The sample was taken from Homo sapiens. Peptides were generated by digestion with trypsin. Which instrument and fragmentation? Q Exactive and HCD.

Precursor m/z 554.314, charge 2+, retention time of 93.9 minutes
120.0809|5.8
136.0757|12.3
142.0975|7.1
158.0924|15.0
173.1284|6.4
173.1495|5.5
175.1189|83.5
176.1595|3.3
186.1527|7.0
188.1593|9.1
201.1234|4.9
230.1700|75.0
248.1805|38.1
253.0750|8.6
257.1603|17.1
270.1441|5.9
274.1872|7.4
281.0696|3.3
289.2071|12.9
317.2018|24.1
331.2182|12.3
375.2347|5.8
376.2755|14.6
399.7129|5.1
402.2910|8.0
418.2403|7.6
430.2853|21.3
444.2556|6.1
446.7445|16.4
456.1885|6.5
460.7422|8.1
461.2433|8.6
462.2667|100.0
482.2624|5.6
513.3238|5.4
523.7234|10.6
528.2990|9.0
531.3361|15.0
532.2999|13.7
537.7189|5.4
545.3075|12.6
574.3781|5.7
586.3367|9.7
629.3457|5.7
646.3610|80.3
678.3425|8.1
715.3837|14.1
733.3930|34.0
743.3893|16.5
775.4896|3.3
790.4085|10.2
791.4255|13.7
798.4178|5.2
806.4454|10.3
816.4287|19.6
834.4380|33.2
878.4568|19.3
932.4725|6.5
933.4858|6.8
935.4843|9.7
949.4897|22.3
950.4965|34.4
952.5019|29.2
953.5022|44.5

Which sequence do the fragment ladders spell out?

In neutral form, the 2+ precursor at m/z 554.314 has a mass of 1106.613 Da.

Stepping through the y ions from the C-terminus, beginning from water plus a proton (19.018):
y1 175.1189: +156.1011 = R
y2 274.1872: +99.0683 = V
y3 375.2347: +101.0475 = T
y4 462.2667: +87.0320 = S
y6 678.3425: +216.0758 = a gap, perhaps D + T, or E + S
y7 791.4255: +113.0830 = L/I
From: last y ion; to: whole peptide (MH+); difference: 316.20 = S with the terminal +229.16

From the N-terminus, the b series, with one proton (1.007) as its origin:
b1 317.2018: +316.1945 = S with the terminal +229.16
b2 430.2853: +113.0835 = L/I
b3 531.3361: +101.0508 = T
b4 646.3610: +115.0249 = D
b5 733.3930: +87.0320 = S
b6 834.4380: +101.0450 = T
The whole peptide (MH+ - H2O) lies 255.17 above the last b ion, matching a gap, perhaps R + V

We match the spectrum to [+229.1629]-SITDSTVR, calculated mass 1106.613 Da. The steps do not tell L from I, so the letters chosen there are not shown by the ladders.

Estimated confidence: almost certain, 99%
Annotation: y1-17 158.09 | TV-28 internal 173.13 | y1 175.12 | TV internal 201.12 | tag ion 230.17 | y2-17 257.16 | y2 274.19 | a1 289.21 | b1 317.20 | y3 375.23 | a2 402.29 | b2 430.29 | y4-18 444.26 | y4 462.27 | b3-18 513.32 | b3 531.34 | precursor-18(2+) 545.31 | b4 646.36 | y6 678.34 | b5-18 715.38 | b5 733.39 | y7 791.43 | a6 806.45 | b6-18 816.43 | b6 834.44